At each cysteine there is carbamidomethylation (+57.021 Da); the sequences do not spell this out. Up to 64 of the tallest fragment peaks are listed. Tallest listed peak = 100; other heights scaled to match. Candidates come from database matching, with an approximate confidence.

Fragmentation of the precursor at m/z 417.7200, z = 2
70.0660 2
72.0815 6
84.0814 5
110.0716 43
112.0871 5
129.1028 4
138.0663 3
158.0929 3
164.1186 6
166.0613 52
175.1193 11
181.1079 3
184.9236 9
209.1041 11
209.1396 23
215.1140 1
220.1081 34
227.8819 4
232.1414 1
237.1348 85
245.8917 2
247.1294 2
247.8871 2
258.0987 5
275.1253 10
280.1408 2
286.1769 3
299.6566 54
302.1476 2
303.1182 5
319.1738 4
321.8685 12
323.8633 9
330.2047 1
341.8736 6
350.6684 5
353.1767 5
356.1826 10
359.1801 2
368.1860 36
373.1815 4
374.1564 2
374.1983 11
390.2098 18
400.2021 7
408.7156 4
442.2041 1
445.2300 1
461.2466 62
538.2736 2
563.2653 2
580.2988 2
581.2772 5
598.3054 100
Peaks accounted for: y1 (175.1193), y2 (232.1414), y3 (319.1738), y4 (390.2098), y5 (461.2466), y6 (598.3054), y6^2+ (299.6566), y7^2+ (368.1860), b2 (237.1348), b4 (445.2300), y1-NH3 (158.0929), y2-NH3 (215.1140), y4-NH3 (373.1815), y6-H2O (580.2988), y6-NH3 (581.2772), y7-H2O^2+ (359.1801), b3-H2O (356.1826), a2 (209.1396), precursor-H2O^2+ (408.7156), internal HA-CO (181.1079), internal HA (209.1041), internal HH-CO (247.1294), internal HH (275.1253), internal HAA (280.1408), Imm-V (72.0815), Imm-H (110.0716), Imm-R-NH3 (112.0871)
Best hit: VHHAASGR
Estimated probability: 99%
PTMs: none | Elemental formula: C34H55N15O10 | Monoisotopic mass: 833.4256 Da | Matched intensity: 72% | Cleavages seen: 7 of 7 | From protein: Galactose mutarotase (GALM, Q96C23) | Protein positions: 260-267 | Organism: Homo sapiens | Residues the ladder does not order: none

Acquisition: Source species: Homo sapiens. The sample: material: high-grade serous ovarian tumour tissue; clinical group: high-grade serous ovarian cancer. Enzymatic digestion was performed using trypsin. The spectra were recorded with HCD fragmentation.